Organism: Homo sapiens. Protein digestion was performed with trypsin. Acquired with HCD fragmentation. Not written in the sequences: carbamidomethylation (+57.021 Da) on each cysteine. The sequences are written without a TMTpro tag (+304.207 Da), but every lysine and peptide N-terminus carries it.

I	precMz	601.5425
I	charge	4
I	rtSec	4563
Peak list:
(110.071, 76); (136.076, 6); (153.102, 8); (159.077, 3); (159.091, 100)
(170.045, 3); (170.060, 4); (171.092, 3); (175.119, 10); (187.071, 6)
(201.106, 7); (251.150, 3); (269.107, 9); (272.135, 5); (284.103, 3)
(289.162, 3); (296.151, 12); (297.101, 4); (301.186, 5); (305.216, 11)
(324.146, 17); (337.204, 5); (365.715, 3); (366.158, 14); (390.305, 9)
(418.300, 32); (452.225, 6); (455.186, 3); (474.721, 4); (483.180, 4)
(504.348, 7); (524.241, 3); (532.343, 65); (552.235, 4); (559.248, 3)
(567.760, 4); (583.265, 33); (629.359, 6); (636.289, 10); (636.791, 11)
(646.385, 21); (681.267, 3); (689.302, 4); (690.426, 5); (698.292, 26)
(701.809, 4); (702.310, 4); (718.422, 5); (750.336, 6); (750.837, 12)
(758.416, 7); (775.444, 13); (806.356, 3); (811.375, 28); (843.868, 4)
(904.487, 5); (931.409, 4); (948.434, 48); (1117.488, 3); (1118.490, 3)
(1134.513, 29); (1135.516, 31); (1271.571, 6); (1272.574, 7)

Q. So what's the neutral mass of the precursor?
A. 2402.141 Da. Working: subtract the proton mass 1.00728 from the m/z, then multiply by 4.

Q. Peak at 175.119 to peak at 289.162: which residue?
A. That is a gap of 114.043, so it matches asparagine (N) (residue mass 114.043).

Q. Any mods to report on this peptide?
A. No, none to report.

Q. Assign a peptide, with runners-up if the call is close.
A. LNWGEPMHWHLDMYNR
Reliability: very high
Lower-ranked matches: nothing close

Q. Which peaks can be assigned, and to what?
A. 175.119 y(1); 289.162 y(2); 452.225 y(3); 583.265 y(4); 698.292 y(5); 811.375 y(6); 948.434 y(7); 474.721 y(7) 2+; 1134.513 y(8); 567.760 y(8) 2+; 1271.571 y(9); 636.289 y(9) 2+; 701.809 y(10) 2+; 750.336 y(11) 2+; 418.300 b(1); 532.343 b(2); 718.422 b(3); 775.444 b(4); 904.487 b(5); 272.135 y(2)-NH3; 681.267 y(5)-NH3; 931.409 y(7)-NH3; 1117.488 y(8)-NH3; 559.248 y(8)-NH3 2+; 758.416 b(4)-NH3; 390.305 a(1); 504.348 a(2); 690.426 a(3); 159.077 internal GE-CO; 187.071 internal GE; 251.150 internal HL; 269.107 internal MH; 296.151 internal HW-CO; 324.146 internal HW; 366.158 internal PMH; 455.186 internal MHW; 552.235 internal PMHW; 689.302 internal PMHWH; 110.071 Imm-H; 136.076 Imm-Y; 159.091 Imm-W; 305.216 cleaved tag; 636.791 y(9) 2+ isotope; 702.310 y(10) 2+ isotope; 1118.490 y(8)-NH3 isotope; 1135.516 y(8) isotope; 1272.574 y(9) isotope

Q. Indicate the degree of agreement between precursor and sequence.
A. m/z calculated: 601.5416. Resulting error: +1.5 ppm.

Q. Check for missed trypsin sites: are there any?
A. No missed cleavages.

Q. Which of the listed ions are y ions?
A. y1, y2, y3, y4, y5, y6, y7, y8, y9, y10 and y11.